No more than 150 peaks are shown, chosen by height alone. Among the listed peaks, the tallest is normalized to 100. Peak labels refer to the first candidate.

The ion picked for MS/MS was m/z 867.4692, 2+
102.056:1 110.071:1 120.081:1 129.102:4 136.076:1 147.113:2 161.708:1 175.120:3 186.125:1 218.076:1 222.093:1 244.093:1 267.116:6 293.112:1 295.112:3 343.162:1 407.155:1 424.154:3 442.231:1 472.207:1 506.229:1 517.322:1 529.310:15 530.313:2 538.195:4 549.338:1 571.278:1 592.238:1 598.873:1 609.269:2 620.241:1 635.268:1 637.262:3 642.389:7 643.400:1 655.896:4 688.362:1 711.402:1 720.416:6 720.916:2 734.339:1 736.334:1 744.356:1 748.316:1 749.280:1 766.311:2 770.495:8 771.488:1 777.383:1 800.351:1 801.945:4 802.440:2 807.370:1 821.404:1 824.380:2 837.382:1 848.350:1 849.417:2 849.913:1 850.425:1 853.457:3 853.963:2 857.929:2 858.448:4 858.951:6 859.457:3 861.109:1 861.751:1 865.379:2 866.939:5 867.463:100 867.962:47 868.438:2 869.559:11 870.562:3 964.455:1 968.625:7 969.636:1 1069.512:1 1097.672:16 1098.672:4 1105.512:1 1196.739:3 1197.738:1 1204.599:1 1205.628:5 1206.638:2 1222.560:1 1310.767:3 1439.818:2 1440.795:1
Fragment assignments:
- 102.056: imm. E
- 136.076: imm. Y
- 175.120: y1
- 244.093: internal-EN
- 267.116: a2
- 293.112: internal-YE
- 295.112: b2
- 343.162: internal-ENV
- 407.155: internal-YEN
- 424.154: b3
- 442.231: internal-NVEV
- 472.207: internal-ENVE
- 506.229: internal-YENV
- 529.310: y4
- 530.313: y4 iso1
- 538.195: b4
- 549.338: y9²⁺
- 598.873: y10²⁺
- 609.269: a5
- 620.241: b5-NH3
- 637.262: b5
- 642.389: y5
- 655.896: y11²⁺
- 711.402: y12-H2O²⁺
- 720.416: y12²⁺
- 720.916: y12²⁺ iso1
- 749.280: b6-NH3
- 766.311: b6
- 770.495: y6
- 801.945: y13²⁺
- 802.440: y13²⁺ iso1
- 837.382: a7
- 848.350: b7-NH3
- 858.951: p-NH3²⁺
- 859.457: p-NH3²⁺ iso1
- 865.379: b7
- 867.463: p²⁺
- 867.962: p²⁺ iso1
- 869.559: y7
- 870.562: y7 iso1
- 964.455: b8
- 968.625: y8
- 969.636: y8 iso1
- 1097.672: y9
- 1098.672: y9 iso1
- 1196.739: y10
- 1197.738: y10 iso1
- 1205.628: b10
- 1206.638: b10 iso1
- 1310.767: y11
- 1439.818: y12
Candidate peptides:
  MYENVEVVKIPKER (secure, 99%)
Calculated monoisotopic mass: 1732.9182 Da | Intensity explained: 86% | Cleavages seen: 11 of 13 | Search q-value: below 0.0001 | Residues whose order the peaks leave open: P11-E13

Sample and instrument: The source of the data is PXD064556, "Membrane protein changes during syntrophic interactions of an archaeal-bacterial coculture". Organisms in this study: Nitratidesulfovibrio vulgaris str. Hildenborough and Methanococcus maripaludis S2. Digest: trypsin. Acquisition: HCD on Orbitrap Exploris 480.